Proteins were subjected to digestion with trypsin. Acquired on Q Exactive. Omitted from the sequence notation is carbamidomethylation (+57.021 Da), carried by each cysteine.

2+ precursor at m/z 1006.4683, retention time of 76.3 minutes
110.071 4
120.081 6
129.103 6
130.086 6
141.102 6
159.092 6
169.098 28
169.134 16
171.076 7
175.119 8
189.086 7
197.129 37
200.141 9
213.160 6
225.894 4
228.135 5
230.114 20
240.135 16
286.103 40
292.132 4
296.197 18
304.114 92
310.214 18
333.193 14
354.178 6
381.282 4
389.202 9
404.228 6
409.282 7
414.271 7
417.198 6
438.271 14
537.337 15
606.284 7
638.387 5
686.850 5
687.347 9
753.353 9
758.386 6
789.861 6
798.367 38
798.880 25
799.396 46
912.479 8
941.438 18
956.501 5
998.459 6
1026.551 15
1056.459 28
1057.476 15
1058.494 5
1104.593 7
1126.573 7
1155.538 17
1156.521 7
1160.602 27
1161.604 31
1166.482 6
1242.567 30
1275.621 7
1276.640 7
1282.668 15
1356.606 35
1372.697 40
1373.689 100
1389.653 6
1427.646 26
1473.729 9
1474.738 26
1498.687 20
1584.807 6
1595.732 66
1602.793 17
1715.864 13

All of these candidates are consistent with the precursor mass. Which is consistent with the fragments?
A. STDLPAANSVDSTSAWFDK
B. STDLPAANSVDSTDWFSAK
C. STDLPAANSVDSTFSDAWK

C, namely STDLPAANSVDSTFSDAWK.

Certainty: almost certain
Fragment ions:
120.081: imm F
129.103: y1-H2O+
130.086: y1-NH3+
159.092: imm W
171.076: b2-H2O+
189.086: b2+
240.135: int(PAA)
286.103: b3-H2O+
304.114: b3+
333.193: y2+
354.178: int(PAAN)
389.202: a4+
404.228: y3+
417.198: b4+
606.284: y5+
753.353: y6+
789.861: y15-NH3++
798.367: y15++
941.438: y8+
1056.459: y9+
1155.538: y10+
1242.567: y11+
1356.606: y12+
1427.646: y13+
1498.687: y14+
1595.732: y15+